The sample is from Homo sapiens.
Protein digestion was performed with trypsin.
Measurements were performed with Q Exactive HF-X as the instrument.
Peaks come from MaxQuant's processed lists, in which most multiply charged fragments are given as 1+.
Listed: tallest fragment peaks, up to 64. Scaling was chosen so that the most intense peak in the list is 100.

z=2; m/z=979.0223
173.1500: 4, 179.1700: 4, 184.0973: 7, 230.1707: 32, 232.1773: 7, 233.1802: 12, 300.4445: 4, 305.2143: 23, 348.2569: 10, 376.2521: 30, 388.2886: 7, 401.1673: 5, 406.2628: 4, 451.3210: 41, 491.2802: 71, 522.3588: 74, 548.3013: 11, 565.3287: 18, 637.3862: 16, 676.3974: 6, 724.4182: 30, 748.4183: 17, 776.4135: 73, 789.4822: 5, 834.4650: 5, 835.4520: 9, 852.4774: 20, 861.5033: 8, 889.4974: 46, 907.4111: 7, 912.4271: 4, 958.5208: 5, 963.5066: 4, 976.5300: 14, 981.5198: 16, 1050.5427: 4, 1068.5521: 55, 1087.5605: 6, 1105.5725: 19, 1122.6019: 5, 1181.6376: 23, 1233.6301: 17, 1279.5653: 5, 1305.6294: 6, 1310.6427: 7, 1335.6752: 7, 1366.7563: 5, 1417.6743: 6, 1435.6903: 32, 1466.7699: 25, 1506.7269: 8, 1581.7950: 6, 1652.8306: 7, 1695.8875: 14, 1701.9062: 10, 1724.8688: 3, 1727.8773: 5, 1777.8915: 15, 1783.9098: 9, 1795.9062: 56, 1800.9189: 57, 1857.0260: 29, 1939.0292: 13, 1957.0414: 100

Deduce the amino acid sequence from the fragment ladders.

Precursor neutral mass is 1956.030 Da (m/z 979.0223, charge state 2+).

Take water plus a proton (19.018) as the start and read the y series from the C-terminus:
y1 451.3210: +432.3032 = K(+304.21)
y2 522.3588: +71.0378 = A
y3 637.3862: +115.0274 = D
y4 724.4182: +87.0320 = S
y5 852.4774: +128.0592 = Q
y6 981.5198: +129.0424 = E
y7 1068.5521: +87.0323 = S
y8 1181.6376: +113.0855 = L/I
y10 1466.7699: +285.1323 = tentatively E + R, or V + W, order unknown
y11 1581.7950: +115.0251 = D
Spacing between the final y ion and MH+: 375.24 = A with the terminal +304.21

b series from the N-terminal end, starting value H+ (1.007):
b1 376.2521: +375.2448 = A with the terminal +304.21
b2 491.2802: +115.0281 = D
b3 548.3013: +57.0211 = G
b 776.4135: +228.1122 = tentatively D + L/I, or E + V, or M + P, order unknown
b 889.4974: +113.0839 = L/I
b 976.5300: +87.0326 = S
b 1105.5725: +129.0425 = E
b 1233.6301: +128.0576 = Q
b 1435.6903: +202.0602 = tentatively A + M, or C + V, or D + S, order unknown
b 1506.7269: +71.0366 = A
Between the last b ion and the whole peptide (MH+ - H2O): 432.30 = K(+304.21)

Reading, N- to C-terminus: [TMTpro]-ADG[gap 228.1122]LSEQSDAK[TMTpro] (unresolved stretches are given as masses). Read L as L or I.

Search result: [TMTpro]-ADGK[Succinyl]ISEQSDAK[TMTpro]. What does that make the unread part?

K[Succinyl] weighs 228.111, for the gap of 228.1122.
Peptide mass: 1956.030 Da (calculated).

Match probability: 90%
Interpreted peaks: whole tag (305.2143) | a1 (348.2569) | b1 (376.2521) | internal-DGK[Succinyl] (401.1673) | y1 (451.3210) | b2 (491.2802) | y2 (522.3588) | b3 (548.3013) | y3 (637.3862) | y4 (724.4182) | a4 (748.4183) | b4 (776.4135) | y5-18 (834.4650) | y5-17 (835.4520) | y5 (852.4774) | a5 (861.5033) | b5 (889.4974) | b6-18 (958.5208) | y6-18 (963.5066) | b6 (976.5300) | y6 (981.5198) | y7-18 (1050.5427) | y7 (1068.5521) | b7-18 (1087.5605) | b7 (1105.5725) | y8 (1181.6376) | b8 (1233.6301) | b10-18 (1417.6743) | b10 (1435.6903) | y10 (1466.7699) | b11 (1506.7269) | y11 (1581.7950) | p (1957.0414)